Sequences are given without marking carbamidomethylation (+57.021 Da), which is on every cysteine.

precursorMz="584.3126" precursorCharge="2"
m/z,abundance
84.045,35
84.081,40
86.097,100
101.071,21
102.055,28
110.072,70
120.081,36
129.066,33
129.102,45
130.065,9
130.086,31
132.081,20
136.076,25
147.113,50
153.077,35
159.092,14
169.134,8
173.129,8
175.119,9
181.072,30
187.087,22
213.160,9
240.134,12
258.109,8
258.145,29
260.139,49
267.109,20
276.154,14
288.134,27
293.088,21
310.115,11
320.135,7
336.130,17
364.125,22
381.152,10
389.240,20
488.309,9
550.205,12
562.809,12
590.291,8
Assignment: [Carbamyl]-HEAWIVLEK (prob. 0.90)
Modifications: carbamylation on the N-terminus | Calculated monoisotopic mass: 1166.6084 Da | Precursor error: +1.9 ppm | Backbone bonds with an ion: 7 of 8 | Precursor neutral mass: 1166.611 Da
Peak labels: 84.045 [E-18 immonium], 84.081 [K-17 immonium], 86.097 [L/I immonium], 102.055 [E immonium], 110.072 [H immonium], 129.102 [y1-18], 130.086 [y1-17], 147.113 [y1], 153.077 [a1], 159.092 [W immonium], 181.072 [b1], 213.160 [int IV], 258.145 [y2-18], 276.154 [y2], 310.115 [b2], 381.152 [b3], 389.240 [y3], 488.309 [y4]

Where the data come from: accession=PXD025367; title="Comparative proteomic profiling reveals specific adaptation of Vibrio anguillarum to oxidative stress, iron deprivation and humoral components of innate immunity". The sample was taken from Vibrio anguillarum. Digested with trypsin. Measured on Q Exactive (HCD).